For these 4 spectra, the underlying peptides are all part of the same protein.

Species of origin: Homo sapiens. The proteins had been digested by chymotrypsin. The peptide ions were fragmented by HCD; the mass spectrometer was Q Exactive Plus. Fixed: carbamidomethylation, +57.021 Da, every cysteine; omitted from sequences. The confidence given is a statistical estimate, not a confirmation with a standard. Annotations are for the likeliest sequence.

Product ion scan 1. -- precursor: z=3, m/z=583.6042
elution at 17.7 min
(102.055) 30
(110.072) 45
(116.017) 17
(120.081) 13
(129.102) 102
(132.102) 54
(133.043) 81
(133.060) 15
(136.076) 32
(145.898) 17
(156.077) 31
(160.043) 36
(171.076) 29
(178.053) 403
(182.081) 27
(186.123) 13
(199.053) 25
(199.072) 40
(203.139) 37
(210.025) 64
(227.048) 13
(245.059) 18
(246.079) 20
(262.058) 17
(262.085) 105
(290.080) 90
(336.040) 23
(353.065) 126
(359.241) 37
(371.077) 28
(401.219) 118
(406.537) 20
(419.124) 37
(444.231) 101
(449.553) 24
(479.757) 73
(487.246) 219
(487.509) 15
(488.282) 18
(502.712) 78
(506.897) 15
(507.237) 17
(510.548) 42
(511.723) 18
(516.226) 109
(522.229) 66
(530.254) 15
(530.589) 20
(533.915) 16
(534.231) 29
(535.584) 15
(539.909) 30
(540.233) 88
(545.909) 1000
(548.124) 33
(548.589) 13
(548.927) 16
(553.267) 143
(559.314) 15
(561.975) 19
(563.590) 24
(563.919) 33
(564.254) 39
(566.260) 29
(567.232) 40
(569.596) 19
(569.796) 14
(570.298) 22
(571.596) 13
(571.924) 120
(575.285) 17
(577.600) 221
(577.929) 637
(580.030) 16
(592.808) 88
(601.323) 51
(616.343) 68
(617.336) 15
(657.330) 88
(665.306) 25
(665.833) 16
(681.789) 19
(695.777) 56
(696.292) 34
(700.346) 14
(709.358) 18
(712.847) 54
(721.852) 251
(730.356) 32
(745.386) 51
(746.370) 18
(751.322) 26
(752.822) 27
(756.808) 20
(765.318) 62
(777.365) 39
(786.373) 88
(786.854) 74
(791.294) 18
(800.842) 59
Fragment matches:
| m/z | ion |
|---|---|
| 132.10 | y1 |
| 203.14 | y2 |
| 359.24 | y3 |
| 488.28 | y4 |
| 559.31 | y5 |
| 616.34 | y6 |
| 745.39 | y7 |
| 479.76 | y9^2+ |
| 601.32 | y11^2+ |
| 665.83 | y12^2+ |
| 444.23 | y12^3+ |
| 730.36 | y13^2+ |
| 487.25 | y13^3+ |
| 290.08 | b2 |
| 419.12 | b3 |
| 791.29 | b6 |
| 502.71 | b8^2+ |
| 567.23 | b9^2+ |
| 695.78 | b12^2+ |
| 592.81 | y11-NH3^2+ |
| 657.33 | y12-NH3^2+ |
| 721.85 | y13-NH3^2+ |
| 786.37 | y14-NH3^2+ |
| 765.32 | b13-NH3^2+ |
| 800.84 | b14-NH3^2+ |
| 133.04 | a1 |
| 262.09 | a2 |
| 577.60 | prec-H2O^3+ |
| 577.93 | prec-NH3^3+ |
| 102.06 | imm(E) |
Possible peptides:
- CEEESRGREGAERAL - confident

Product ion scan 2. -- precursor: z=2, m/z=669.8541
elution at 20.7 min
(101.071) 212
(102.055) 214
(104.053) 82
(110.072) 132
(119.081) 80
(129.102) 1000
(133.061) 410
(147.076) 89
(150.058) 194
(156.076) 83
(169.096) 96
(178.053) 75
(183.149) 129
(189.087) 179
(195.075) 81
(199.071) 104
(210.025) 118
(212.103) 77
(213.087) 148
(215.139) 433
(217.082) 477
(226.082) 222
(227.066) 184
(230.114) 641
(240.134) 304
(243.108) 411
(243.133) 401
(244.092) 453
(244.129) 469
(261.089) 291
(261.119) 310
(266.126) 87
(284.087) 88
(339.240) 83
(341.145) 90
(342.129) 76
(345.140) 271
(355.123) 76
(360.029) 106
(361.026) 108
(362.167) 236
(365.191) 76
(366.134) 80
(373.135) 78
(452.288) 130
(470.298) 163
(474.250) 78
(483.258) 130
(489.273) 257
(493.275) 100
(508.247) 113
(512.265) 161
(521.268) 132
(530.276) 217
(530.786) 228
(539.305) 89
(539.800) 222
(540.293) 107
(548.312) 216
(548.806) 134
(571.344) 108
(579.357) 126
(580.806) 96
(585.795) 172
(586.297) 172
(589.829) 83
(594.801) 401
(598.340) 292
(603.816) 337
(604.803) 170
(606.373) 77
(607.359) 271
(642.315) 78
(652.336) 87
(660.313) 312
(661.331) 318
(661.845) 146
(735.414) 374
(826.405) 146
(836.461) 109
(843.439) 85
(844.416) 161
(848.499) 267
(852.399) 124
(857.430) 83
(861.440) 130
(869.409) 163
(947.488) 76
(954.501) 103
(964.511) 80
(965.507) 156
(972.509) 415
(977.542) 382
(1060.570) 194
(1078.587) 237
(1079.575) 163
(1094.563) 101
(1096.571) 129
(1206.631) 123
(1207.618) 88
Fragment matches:
| m/z | ion |
|---|---|
| 133.06 | y1 |
| 261.12 | y2 |
| 362.17 | y3 |
| 869.41 | y7 |
| 1096.57 | y9 |
| 243.13 | b2 |
| 470.30 | b4 |
| 607.36 | b5 |
| 735.41 | b6 |
| 848.50 | b7 |
| 977.54 | b8 |
| 489.27 | b8^2+ |
| 1078.59 | b9 |
| 539.80 | b9^2+ |
| 243.11 | y2-H2O |
| 244.09 | y2-NH3 |
| 345.14 | y3-NH3 |
| 1207.62 | y10-H2O |
| 604.80 | y10-NH3^2+ |
| 452.29 | b4-H2O |
| 1060.57 | b9-H2O |
| 530.79 | b9-H2O^2+ |
| 215.14 | a2 |
| 579.36 | a5 |
| 365.19 | internal VHQ |
| 508.25 | internal HQLE |
| 101.07 | imm(Q) |
| 102.06 | imm(E) |
| 110.07 | imm(H) |
Possible peptides:
- IEKVHQLETQN - confident

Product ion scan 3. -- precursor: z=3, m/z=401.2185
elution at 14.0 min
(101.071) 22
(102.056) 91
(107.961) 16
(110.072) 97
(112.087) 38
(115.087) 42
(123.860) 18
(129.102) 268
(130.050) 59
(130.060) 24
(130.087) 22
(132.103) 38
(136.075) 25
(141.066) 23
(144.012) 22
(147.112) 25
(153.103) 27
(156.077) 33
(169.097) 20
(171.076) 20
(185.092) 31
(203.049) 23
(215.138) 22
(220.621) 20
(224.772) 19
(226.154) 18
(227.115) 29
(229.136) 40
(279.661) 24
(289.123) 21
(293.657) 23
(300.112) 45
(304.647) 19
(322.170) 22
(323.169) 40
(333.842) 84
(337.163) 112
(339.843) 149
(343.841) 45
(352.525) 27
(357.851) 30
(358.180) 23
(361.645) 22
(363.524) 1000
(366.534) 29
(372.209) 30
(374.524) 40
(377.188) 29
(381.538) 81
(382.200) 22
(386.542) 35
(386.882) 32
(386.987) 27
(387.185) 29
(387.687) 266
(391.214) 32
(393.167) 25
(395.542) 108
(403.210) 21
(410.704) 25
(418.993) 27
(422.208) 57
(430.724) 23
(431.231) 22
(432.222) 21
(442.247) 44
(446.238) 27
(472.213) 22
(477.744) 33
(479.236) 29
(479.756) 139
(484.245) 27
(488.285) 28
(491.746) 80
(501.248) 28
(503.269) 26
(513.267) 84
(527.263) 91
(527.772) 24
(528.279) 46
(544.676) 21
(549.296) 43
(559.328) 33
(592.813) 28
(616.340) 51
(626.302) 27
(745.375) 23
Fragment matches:
| m/z | ion |
|---|---|
| 132.10 | y1 |
| 488.29 | y4 |
| 559.33 | y5 |
| 616.34 | y6 |
| 745.38 | y7 |
| 479.76 | y9^2+ |
| 372.21 | y10^3+ |
| 229.14 | b4^2+ |
| 293.66 | b5^2+ |
| 322.17 | b6^2+ |
| 422.21 | b8^2+ |
| 442.25 | y8-H2O^2+ |
| 549.30 | y10-NH3^2+ |
| 227.12 | b2-NH3 |
| 220.62 | b4-NH3^2+ |
| 626.30 | b6-NH3 |
| 491.75 | b9-NH3^2+ |
| 527.26 | b10-NH3^2+ |
| 395.54 | prec-NH3^3+ |
| 102.06 | imm(E) |
| 112.09 | imm(R-NH3) |
Possible peptides:
- SRGREGAERAL - confident

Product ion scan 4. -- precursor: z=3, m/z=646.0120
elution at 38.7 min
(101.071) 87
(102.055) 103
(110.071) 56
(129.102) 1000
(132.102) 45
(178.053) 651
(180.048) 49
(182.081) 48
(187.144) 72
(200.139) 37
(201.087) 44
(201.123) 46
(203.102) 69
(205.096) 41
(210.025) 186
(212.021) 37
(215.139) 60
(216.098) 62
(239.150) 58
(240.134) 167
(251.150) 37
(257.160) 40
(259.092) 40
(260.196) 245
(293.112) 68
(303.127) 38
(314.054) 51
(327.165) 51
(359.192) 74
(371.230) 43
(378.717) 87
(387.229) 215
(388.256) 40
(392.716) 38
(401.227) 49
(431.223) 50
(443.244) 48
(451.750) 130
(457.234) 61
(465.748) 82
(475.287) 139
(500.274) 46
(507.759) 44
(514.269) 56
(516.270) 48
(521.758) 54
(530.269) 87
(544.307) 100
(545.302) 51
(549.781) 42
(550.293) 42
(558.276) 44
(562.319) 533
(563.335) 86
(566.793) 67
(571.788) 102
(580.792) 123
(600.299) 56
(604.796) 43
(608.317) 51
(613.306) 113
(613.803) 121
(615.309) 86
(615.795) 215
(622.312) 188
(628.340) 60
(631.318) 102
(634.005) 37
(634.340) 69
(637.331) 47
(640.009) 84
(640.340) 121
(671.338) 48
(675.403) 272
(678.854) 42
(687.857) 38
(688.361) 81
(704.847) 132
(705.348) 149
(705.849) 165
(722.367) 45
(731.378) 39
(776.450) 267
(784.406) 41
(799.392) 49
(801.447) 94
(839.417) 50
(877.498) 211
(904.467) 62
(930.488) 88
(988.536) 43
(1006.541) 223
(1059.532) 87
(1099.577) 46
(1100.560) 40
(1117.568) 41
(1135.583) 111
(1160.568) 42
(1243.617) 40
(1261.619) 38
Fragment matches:
| m/z | ion |
|---|---|
| 132.10 | y1 |
| 260.20 | y2 |
| 388.26 | y3 |
| 475.29 | y4 |
| 562.32 | y5 |
| 675.40 | y6 |
| 776.45 | y7 |
| 877.50 | y8 |
| 1006.54 | y9 |
| 1135.58 | y10 |
| 904.47 | y16^2+ |
| 359.19 | b3 |
| 688.36 | b6 |
| 801.45 | b7 |
| 401.23 | b7^2+ |
| 930.49 | b8 |
| 465.75 | b8^2+ |
| 1059.53 | b9 |
| 530.27 | b9^2+ |
| 1160.57 | b10 |
| 580.79 | b10^2+ |
| 1261.62 | b11 |
| 631.32 | b11^2+ |
| 687.86 | b12^2+ |
| 731.38 | b13^2+ |
| 371.23 | y3-NH3 |
| 544.31 | y5-H2O |
| 988.54 | y9-H2O |
| 1117.57 | y10-H2O |
| 671.34 | b6-NH3 |
| 392.72 | b7-NH3^2+ |
| 457.23 | b8-NH3^2+ |
| 521.76 | b9-NH3^2+ |
| 571.79 | b10-H2O^2+ |
| 1243.62 | b11-H2O |
| 622.31 | b11-H2O^2+ |
| 678.85 | b12-H2O^2+ |
| 722.37 | b13-H2O^2+ |
| 640.01 | prec-H2O^3+ |
| 640.34 | prec-NH3^3+ |
| 187.14 | internal TI-CO |
| 201.12 | internal IS |
| 203.10 | internal TT |
| 215.14 | internal TI |
| 216.10 | internal SQ |
| 257.16 | internal QK |
| 259.09 | internal EE |
| 303.13 | internal SSQ |
| 431.22 | internal SSQK |
| 101.07 | imm(Q) |
| 102.06 | imm(E) |
Possible peptides:
- KTEKSNIEETTISSQKI - confident

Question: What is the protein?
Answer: Alpha-internexin (INA, Q16352).

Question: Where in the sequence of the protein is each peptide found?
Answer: IEKVHQLETQN (109-119), CEEESRGREGAERAL (182-196), SRGREGAERAL (186-196), KTEKSNIEETTISSQKI (483-499).

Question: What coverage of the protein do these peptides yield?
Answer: The peptides cover 43 of the 499 residues, i.e. 9%.